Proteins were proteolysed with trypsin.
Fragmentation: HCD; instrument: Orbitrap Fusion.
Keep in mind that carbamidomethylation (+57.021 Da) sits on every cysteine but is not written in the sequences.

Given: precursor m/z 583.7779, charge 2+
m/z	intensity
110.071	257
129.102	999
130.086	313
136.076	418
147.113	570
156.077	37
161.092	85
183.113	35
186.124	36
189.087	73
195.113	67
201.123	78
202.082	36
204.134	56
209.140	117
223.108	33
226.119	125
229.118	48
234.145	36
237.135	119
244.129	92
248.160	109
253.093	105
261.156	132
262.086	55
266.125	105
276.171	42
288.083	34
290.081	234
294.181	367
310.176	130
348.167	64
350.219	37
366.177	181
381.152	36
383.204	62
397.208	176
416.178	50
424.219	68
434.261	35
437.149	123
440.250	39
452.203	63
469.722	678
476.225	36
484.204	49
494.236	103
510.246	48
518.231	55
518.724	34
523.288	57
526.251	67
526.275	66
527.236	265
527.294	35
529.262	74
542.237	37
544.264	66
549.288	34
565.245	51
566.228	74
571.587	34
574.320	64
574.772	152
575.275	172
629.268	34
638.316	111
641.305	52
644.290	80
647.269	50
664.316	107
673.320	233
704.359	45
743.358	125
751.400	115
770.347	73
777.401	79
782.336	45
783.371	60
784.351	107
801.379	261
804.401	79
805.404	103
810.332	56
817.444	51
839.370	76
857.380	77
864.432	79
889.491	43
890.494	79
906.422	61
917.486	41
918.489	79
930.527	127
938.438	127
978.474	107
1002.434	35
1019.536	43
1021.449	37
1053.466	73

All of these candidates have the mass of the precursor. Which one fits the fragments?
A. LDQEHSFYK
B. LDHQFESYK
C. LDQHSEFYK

(B)
Matched b and y ions by option: 8 for A, 16 for B and 10 for C.

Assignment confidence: high
Marked peaks:
immonium H: 110.071
y1-H2O: 129.102
y1-NH3: 130.086
immonium Y: 136.076
y1: 147.113
a2: 201.123
b2: 229.118
internal DH: 253.093
internal HQ: 266.125
y2: 310.176
b3-H2O: 348.167
b3: 366.177
internal DHQ: 381.152
y3: 397.208
y7²⁺: 469.722
b4-H2O: 476.225
b4: 494.236
y8-H2O²⁺: 518.231
y8-NH3²⁺: 518.724
y4: 526.251
y8²⁺: 527.236
internal HQFE: 542.237
precursor-H2O²⁺: 574.772
precursor-H2O²⁺ isotope: 575.275
b5: 641.305
y5: 673.320
b6: 770.347
y6-H2O: 783.371
y6-NH3: 784.351
y6: 801.379
b7-H2O: 839.370
b7: 857.380
y7: 938.438
b8-H2O: 1002.434
y8: 1053.466